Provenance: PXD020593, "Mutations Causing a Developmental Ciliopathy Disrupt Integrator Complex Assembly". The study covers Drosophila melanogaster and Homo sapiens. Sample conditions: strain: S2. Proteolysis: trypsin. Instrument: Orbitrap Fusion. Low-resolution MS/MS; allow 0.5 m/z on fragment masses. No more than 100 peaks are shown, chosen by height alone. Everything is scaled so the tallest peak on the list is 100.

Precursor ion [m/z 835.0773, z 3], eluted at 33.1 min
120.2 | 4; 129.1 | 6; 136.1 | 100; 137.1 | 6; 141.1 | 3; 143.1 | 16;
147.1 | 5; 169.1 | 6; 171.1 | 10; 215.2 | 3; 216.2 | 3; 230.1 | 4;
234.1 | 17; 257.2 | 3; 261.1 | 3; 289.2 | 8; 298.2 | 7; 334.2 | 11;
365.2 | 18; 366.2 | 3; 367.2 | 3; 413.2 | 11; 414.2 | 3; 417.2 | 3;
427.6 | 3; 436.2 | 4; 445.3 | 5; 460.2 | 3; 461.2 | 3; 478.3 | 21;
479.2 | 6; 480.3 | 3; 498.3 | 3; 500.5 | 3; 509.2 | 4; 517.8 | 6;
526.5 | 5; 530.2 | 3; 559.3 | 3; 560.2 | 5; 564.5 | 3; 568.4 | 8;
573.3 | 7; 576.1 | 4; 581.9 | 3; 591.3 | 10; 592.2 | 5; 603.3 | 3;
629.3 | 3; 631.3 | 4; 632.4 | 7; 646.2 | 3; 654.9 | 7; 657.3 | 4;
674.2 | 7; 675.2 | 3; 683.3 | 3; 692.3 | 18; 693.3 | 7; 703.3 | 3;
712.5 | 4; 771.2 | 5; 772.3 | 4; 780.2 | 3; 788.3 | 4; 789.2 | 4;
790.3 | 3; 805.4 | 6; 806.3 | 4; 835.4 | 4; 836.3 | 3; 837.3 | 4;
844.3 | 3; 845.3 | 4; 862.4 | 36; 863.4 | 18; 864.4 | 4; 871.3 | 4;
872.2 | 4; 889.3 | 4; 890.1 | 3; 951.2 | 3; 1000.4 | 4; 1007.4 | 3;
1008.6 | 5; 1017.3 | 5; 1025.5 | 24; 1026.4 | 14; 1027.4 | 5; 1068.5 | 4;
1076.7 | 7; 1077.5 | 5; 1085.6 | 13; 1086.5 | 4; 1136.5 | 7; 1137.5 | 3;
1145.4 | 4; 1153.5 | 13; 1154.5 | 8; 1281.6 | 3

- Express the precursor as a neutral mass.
  Applying (m/z − 1.00728) × 3 yields 2502.210 Da.

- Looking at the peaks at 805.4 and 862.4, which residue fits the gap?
  That is a gap of 57.0, so it matches glycine (G) (residue mass 57.0).

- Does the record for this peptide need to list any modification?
  No, none.

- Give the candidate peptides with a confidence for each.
  GIYPAEDFNNTQQYGLTILMSK (prob. 99%)

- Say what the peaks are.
  y1 = 147.1, y2 = 234.1, y3 = 365.2, y4 = 478.3, y5 = 591.3, y6 = 692.3, y7 = 805.4, y8 = 862.4, y9 = 1025.5, y10 = 1153.5, y11 = 1281.6, y19++ = 1085.6, b2 = 171.1, b3 = 334.2, b6 = 631.3, b9 = 1007.4, y4-H2O = 460.2, y4-NH3 = 461.2, y5-H2O = 573.3, b4-H2O = 413.2, a2 = 143.1, imm(Y) = 136.1, y3 13C = 366.2, b4-H2O 13C = 414.2, y4 13C = 479.2, y5 13C = 592.2, y6 13C = 693.3, y7 13C = 806.3, y8 13C = 863.4, y9 13C = 1026.4, y10 13C = 1154.5

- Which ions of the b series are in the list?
  b2, b3, b6 and b9.

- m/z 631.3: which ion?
  The ion b6 gives the peak at m/z 631.3; it corresponds to the first 6 residues (GIYPAE), charge 1+.

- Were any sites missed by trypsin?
  Zero missed sites.